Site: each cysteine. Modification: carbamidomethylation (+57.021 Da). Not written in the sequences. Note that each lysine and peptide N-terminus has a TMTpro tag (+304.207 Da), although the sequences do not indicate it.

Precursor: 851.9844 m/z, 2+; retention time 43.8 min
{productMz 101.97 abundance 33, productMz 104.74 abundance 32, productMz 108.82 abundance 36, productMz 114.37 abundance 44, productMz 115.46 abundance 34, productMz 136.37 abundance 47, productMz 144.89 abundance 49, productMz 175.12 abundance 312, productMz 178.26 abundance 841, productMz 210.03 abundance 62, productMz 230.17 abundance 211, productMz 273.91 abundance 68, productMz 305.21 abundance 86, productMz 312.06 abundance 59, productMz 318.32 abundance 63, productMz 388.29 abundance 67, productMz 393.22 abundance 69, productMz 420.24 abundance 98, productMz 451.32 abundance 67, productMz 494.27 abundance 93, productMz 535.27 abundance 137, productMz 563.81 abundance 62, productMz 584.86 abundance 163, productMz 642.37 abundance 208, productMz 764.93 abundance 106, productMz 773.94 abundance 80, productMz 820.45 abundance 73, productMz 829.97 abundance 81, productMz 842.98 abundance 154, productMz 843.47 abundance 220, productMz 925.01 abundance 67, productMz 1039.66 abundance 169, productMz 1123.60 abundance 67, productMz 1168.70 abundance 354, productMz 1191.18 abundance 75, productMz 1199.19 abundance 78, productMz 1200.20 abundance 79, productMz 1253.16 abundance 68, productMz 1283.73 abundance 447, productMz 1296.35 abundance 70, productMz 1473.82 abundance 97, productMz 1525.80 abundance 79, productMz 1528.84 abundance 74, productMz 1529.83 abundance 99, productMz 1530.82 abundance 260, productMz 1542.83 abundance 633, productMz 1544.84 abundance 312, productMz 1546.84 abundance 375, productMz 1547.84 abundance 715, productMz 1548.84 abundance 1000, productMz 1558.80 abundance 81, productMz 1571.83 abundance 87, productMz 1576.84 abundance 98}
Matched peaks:
y1 +R	175.12
y3 +AF	393.22
y4 +T	494.27
y6 +KL	1039.66
y7 +E	1168.70
y7^2	584.86
y8 +D	1283.73
y8^2	642.37
b1 +D	420.24
b2 +D	535.27
b8	1528.84
b8^2	764.93
prec-H2O^2	842.98
prec-NH3^2	843.47
intact tag	305.21
Interpretation: DDEKLTAFR
Estimated confidence: near certain, 99%
Other candidates: -
Mods: only the fixed ones
Formula: C63[13C]14H125N15[15N]4O23
Precursor error: -0.3 ppm
Share of listed intensity explained: 30%
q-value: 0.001
From protein: NADH dehydrogenase [ubiquinone] 1 beta subcomplex subunit 1 (Ndufb1, P0DN34)
Position in protein: 30-38
Precursor neutral mass: 1701.954 Da
Residues whose order the peaks leave open: K4-L5, A7-F8

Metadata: Species of origin: Mus musculus. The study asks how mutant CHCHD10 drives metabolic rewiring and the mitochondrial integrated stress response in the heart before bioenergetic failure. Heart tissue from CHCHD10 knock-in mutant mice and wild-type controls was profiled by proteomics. Enzyme: trypsin. The instrument was Orbitrap Fusion Lumos, and the fragmentation method was HCD.